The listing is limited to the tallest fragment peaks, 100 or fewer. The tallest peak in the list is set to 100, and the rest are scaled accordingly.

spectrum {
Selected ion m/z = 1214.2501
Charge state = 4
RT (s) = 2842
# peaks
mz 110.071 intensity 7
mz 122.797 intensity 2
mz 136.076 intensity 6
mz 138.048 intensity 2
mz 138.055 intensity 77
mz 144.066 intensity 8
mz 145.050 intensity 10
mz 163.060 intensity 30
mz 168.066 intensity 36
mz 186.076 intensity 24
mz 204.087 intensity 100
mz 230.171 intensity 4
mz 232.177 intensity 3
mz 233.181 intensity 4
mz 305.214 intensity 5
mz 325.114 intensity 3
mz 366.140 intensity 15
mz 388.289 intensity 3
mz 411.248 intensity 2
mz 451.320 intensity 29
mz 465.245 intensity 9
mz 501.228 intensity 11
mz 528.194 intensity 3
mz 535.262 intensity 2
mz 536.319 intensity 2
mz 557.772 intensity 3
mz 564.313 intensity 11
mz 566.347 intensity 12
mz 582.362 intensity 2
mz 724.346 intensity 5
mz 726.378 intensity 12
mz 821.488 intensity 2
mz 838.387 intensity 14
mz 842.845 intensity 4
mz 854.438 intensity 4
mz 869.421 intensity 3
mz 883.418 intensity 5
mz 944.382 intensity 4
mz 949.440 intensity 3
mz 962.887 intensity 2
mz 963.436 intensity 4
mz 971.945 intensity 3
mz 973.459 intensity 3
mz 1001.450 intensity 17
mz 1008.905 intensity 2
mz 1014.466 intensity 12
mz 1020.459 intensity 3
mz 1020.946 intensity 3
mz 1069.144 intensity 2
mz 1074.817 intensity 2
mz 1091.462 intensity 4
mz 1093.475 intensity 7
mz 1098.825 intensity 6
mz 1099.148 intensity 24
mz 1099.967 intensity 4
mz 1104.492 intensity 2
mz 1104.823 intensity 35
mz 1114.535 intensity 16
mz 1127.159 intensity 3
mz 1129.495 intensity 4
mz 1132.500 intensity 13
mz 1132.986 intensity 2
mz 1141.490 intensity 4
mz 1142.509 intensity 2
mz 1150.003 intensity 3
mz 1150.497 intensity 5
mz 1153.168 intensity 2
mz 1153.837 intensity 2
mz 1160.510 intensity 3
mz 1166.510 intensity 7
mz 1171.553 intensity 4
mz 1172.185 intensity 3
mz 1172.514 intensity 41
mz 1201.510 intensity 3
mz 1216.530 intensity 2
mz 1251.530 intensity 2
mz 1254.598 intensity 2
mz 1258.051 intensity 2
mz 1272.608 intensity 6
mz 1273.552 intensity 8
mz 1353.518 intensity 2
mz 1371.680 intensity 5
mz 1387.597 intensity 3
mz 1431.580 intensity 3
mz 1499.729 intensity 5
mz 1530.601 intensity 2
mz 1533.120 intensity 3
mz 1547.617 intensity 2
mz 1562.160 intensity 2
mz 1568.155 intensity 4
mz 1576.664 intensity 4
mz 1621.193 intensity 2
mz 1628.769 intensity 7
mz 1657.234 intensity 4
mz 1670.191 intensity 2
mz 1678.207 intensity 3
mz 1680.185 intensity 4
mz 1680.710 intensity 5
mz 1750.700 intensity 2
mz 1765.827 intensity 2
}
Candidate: (tmtpro)-C(cam)VC(cam)NYLGTVQEHC(cam)N(HexNAc2Hex7)GSDC(cam)QC(cam)DK(tmtpro) with an M+1 precursor
Chance of being right: 90%
Molecular formula: C178[13C]14H308N38[15N]4O92S5; Calculated mass: 4851.9668 Da; Intensity explained: 73%; Protein: Laminin subunit beta-1 (LAMB1, P07942); Residues: 1028-1049; Observed mass: 4852.971 Da (M+1 peak)
Interpreted peaks: imm. H 110.07 | imm. Y 136.08 | oxonium HexNAc fragment 138.06 | oxonium HexNAc fragment 144.07 | oxonium HexNAc-2H2O 168.07 | oxonium HexNAc-H2O 186.08 | oxonium HexNAc 204.09 | intact tag 305.21 | oxonium HexHexNAc 366.14 | y1 451.32 | b1 465.25 | oxonium Hex2HexNAc 528.19 | a2 536.32 | b2 564.31 | y2 566.35 | b3 724.35 | y3 726.38 | b4 838.39 | y11++ 842.85 | y4 854.44 | b12++ 883.42 | y13-NH3++ 962.89 | b13++ 963.44 | a5 973.46 | b5 1001.45 | y5 1014.47 | b14++ 1020.46 | y16-NH3++ 1091.46 | y16++ 1099.97 | Y0+++ 1104.82 | b6 1114.54 | y6 1129.50 | b17-NH3++ 1141.49 | b17++ 1150.00 | b17++ isotope 1150.50 | b7 1171.55 | Y1+++ 1172.51 | y7 1216.53 | b8-H2O 1254.60 | b8 1272.61 | y8 1273.55 | b9 1371.68 | y9 1387.60 | b21++ 1431.58 | b10 1499.73 | y10-NH3 1530.60 | y10 1547.62 | b11 1628.77 | b12 1765.83

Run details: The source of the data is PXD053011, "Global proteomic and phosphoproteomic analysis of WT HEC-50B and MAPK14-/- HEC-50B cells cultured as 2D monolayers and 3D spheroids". The analysed material came from Homo sapiens. CSK lysis, reduction/alkylation, LysC/trypsin digestion, TMTpro 16plex labelling, pooling, high pH reversed-phase fractionation, Fe-NTA phosphopeptide enrichment; nanoLC on Aurora C18, 100 min gradient, Orbitrap Exploris 480 turboTMTpro, HCD. Experimental condition: strain: HEC-50B; material: cells; time: 12 days culture; extract: phosphopeptides (Fe-NTA enrichment); mixed conditions: wild type and MAPK14 knockout, 2D monolayer and 3D spheroid; fraction: 3. Digestion was done with trypsin. Instrument used: Orbitrap Exploris 480. Fragmentation used: HCD.